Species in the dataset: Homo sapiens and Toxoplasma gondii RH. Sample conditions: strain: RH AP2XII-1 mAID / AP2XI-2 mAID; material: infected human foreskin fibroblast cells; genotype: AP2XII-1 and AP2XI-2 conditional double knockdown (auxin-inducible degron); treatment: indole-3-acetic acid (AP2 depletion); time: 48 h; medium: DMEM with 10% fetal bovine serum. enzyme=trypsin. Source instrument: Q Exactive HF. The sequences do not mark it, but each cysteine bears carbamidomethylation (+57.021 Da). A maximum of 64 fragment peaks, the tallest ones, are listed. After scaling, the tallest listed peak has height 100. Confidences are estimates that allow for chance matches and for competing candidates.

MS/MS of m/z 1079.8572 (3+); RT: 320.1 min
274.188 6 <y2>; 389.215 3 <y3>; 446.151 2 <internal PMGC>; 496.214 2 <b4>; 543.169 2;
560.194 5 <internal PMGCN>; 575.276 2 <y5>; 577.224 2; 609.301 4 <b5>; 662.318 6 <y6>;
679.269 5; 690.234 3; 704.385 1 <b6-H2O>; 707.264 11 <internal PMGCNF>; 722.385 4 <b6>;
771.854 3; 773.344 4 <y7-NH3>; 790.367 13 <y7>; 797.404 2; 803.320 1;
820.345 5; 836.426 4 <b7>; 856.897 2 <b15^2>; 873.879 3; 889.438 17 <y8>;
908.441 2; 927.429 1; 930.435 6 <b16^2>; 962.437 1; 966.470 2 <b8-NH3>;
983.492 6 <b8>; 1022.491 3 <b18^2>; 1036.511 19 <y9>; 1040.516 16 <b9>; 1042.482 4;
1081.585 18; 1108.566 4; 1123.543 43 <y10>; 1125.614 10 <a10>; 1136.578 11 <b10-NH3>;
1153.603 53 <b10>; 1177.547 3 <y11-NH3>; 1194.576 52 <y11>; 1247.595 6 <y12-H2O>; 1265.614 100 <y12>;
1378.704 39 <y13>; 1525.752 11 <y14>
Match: DKHDILNFGIPMGCNFIAASFVQSADDVR (99%)
Monoisotopic mass: 3236.5383 Da
Intensity explained: 89%
Bond coverage: 19 of 28
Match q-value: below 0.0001
Species: Toxoplasma gondii